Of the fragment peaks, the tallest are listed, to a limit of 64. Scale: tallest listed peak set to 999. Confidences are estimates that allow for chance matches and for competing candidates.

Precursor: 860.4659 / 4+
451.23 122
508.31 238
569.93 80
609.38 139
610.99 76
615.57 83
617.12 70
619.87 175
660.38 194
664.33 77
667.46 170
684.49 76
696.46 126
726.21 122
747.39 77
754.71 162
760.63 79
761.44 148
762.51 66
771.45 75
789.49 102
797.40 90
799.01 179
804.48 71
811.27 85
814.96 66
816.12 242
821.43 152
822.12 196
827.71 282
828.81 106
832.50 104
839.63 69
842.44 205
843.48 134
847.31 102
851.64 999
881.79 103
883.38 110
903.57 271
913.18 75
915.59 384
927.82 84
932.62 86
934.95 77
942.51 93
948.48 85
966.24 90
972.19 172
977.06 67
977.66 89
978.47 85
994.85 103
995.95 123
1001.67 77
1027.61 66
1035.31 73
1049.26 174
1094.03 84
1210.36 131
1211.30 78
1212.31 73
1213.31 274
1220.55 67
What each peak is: 451.23 [y1], 508.31 [y2], 609.38 [y3], 660.38 [b3], 696.46 [y4], 761.44 [a4], 771.45 [b4-18], 789.49 [b4], 797.40 [y5], 851.64 [y11^2+], 948.48 [b15^2+], 1220.55 [b8-18]
Ranked matches:
1) [TMTpro]-ELLESNFTLVGDDGTNK[TMTpro]EATSTGK[TMTpro], probability 0.90
Modified residues: a TMTpro tag on the N-terminus, a TMTpro tag on K17 and a TMTpro tag on K24 | Molecular formula: C130[13C]21H247N31[15N]6O52 | Calculated mass: 3437.8347 Da | Error: -0.1 ppm | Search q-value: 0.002 | Species: Homo sapiens | Precursor neutral mass: 3437.834 Da | Order taken from the database: E1-L3, S5-D13, G14-T15, N16-A19

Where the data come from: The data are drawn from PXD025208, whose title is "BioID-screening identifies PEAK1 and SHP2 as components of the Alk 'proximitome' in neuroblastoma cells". The sample derives from Homo sapiens. Digestion: trypsin. The fragmentation method was CID, and the measurements were made on Orbitrap Fusion Lumos. Fragments were measured at unit resolution, so match them within 0.5 m/z.